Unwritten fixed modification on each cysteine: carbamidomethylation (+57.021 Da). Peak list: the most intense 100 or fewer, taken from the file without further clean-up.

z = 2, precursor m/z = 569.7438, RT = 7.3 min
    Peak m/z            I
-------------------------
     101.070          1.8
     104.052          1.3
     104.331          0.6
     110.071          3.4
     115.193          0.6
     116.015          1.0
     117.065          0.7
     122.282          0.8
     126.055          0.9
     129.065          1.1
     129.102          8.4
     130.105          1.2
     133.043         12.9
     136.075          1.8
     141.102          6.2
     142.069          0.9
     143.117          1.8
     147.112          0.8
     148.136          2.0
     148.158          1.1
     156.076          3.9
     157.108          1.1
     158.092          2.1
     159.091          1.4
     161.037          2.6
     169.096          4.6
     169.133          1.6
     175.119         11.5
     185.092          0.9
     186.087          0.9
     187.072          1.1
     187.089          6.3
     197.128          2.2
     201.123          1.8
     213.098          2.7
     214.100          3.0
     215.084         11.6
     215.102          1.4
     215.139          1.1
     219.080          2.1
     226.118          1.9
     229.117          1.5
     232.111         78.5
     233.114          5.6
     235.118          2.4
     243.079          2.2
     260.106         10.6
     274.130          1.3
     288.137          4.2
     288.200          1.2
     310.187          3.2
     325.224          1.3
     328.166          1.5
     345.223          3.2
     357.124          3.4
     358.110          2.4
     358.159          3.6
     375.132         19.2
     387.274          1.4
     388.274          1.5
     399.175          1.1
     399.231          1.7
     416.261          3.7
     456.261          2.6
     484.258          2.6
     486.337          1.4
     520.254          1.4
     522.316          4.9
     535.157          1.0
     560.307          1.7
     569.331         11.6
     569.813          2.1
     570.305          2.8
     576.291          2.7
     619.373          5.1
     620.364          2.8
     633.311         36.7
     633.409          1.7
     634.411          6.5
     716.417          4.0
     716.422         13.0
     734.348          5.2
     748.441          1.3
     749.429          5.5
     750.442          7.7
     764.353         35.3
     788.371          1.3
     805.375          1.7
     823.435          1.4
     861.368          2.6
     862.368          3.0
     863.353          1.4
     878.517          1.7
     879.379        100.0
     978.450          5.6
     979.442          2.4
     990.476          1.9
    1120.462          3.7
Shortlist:
* CVDMGCAGLR, near certain
PTMs: only the fixed ones | Elemental formula: C43H75N15O15S3 | Matched intensity: 62% | Bonds covered: 9 of 9 | Precursor neutral mass: 1137.473 Da
Peaks accounted for: 101.070: internal AG-28, 104.052: Imm-M, 129.065: internal AG, 133.043: a1, 157.108: y1-18, 158.092: y1-17, 175.119: y1, 215.102: internal VD, 232.111: a2, 233.114: a2 isotope, 260.106: b2, 288.200: y2, 345.223: y3, 357.124: b3-18, 375.132: b3, 399.231: y4-17, 416.261: y4, 576.291: y5, 633.311: y6, 764.353: y7, 861.368: y8-18, 879.379: y8, 978.450: y9

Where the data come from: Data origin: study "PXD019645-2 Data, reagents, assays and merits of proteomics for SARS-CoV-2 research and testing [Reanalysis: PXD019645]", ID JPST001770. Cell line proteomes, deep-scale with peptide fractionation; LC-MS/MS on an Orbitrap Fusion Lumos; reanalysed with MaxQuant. Peptides were produced with trypsin as the protease. The instrument was Orbitrap Fusion Lumos.